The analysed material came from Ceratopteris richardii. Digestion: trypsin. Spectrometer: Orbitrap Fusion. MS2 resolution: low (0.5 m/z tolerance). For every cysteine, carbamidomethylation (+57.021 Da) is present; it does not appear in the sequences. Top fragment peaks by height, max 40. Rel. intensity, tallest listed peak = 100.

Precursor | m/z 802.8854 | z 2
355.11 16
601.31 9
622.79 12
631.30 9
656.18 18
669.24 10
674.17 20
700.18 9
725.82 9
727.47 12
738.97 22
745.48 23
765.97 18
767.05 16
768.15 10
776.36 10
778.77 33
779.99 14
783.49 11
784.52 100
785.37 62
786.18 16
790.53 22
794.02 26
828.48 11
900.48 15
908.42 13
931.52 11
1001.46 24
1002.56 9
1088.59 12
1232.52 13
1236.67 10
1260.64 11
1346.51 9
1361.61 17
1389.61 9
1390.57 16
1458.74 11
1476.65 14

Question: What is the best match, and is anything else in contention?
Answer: KSTAESAEIEADEPK
Estimated confidence: 99%

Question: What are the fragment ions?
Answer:
prec-H2O²⁺ 794.02
y9 1001.46
y14²⁺ 738.97
b13 1361.61
y3-H2O 355.11
b9-NH3 900.48
y14 1476.65
b12 1232.52
y10 1088.59
b14 1458.74
a8 776.36
y13 1389.61
y9+i 1002.56

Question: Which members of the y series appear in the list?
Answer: y9, y10, y13 and y14.

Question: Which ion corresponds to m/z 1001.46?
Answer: m/z 1001.46, ion y9, the last 9 residues (AEIEADEPK), charge 1+.

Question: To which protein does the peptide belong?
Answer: Uncharacterized protein (KP509_07G019100, A0A8T2UCG8), residues 4404 to 4418.